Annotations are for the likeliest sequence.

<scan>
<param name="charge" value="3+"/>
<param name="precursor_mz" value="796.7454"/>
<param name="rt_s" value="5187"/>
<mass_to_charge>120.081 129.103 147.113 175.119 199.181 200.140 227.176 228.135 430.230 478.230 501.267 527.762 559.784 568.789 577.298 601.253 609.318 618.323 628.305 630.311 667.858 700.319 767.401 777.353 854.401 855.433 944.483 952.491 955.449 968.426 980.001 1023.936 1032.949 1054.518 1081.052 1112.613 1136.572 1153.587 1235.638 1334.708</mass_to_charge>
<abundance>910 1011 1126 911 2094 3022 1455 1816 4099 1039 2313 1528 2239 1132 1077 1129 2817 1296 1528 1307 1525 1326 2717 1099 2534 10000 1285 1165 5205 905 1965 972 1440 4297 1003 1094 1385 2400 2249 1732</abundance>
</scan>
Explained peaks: 147.113 (y_1); 430.230 (y_4); 501.267 (y_5); 630.311 (y_6); 854.401 (y_8); 955.449 (y_9); 478.230 (y_9++); 1054.518 (y_10); 527.762 (y_10++); 1153.587 (y_11); 577.298 (y_11++); 767.401 (y_15++); 1081.052 (y_20++); 228.135 (b_2); 855.433 (b_7); 952.491 (b_8); 1136.572 (b_10); 568.789 (b_10++); 1235.638 (b_11); 618.323 (b_11++); 1334.708 (b_12); 667.858 (b_12++); 944.483 (b_17++); 980.001 (b_18++); 129.103 (y_1-H2O); 559.784 (b_10-H2O++); 609.318 (b_11-H2O++); 200.140 (a_2); 199.181 (internal-IL-CO); 227.176 (internal-IL)
Best hit: NILDRQDPPSVVVTSHQ[+0.9840]APGEK (prob. 99%)
Modifications: deamidation on Q17 | Elemental formula: C102H166N30O36 | Calculated monoisotopic mass: 2387.2081 Da | Precursor error: +2.6 ppm | Matched intensity: 86% | Cleavages seen: 12 of 21 | Protein: Zinc-alpha-2-glycoprotein (AZGP1, P25311) | Protein positions: 199-220 | Species: Homo sapiens | Order taken from the database: N1-I2, L3-D7, P9-S10, S15-H16, P19-E21

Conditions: Sample source (organism): Homo sapiens. The sample: material: stimulated saliva; extract: LysC and trypsin digest; method: nano-LC C18 reversed phase, Q Exactive HF, top12 DDA HCD. Digestion: trypsin. The fragments were produced by HCD.